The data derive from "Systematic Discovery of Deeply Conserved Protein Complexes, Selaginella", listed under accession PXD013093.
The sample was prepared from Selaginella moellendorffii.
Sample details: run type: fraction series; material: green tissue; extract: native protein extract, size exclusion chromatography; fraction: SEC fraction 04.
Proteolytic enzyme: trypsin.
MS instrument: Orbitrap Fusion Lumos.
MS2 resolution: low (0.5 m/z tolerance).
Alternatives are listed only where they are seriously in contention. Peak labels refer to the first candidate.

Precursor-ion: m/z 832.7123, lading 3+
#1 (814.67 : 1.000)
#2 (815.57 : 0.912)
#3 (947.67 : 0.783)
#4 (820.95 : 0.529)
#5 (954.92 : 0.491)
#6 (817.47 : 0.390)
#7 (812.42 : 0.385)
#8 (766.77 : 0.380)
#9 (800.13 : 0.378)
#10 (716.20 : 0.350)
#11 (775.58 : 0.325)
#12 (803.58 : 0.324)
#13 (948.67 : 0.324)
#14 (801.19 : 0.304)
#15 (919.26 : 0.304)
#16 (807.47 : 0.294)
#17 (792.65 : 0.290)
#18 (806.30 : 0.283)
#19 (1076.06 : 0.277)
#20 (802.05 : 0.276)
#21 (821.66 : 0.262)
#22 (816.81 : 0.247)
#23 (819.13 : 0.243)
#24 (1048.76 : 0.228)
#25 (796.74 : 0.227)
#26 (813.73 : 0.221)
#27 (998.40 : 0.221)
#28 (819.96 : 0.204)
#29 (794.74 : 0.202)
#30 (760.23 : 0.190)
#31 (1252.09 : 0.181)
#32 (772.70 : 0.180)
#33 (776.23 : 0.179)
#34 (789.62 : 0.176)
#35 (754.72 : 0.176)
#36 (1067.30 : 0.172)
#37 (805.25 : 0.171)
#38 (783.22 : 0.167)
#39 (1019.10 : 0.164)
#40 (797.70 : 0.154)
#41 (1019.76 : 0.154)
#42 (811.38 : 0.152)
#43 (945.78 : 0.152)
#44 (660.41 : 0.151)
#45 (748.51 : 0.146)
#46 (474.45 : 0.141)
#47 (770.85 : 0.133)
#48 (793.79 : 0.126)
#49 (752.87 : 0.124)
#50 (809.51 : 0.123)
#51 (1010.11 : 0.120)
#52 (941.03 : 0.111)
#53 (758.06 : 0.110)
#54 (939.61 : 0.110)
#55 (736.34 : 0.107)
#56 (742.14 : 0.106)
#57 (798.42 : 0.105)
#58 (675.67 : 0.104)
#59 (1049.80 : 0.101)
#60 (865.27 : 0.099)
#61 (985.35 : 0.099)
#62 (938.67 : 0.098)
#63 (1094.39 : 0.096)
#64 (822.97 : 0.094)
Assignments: 736.34: y(7), 947.67: y(9) +PN, 474.45: y(9)++, 919.26: y(19)++, 954.92: y(20)++ +A, 660.41: b(6), 775.58: b(16)++, 948.67: y(9) iso1
Peptide call: SMQLEAGDGSDKGTATPNSTSGQEK [90%]
PTMs: none; Formula: C98H162N30O44S; Mass error: +2.8 ppm; Matched intensity: 17%; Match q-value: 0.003; Source protein: Agenet domain-containing protein (SELMODRAFT_415212, D8RVD7); Residues: 183-207; Order not fixed by the main ion series: S1-E5, G7-T16, P17-N18, S19-K25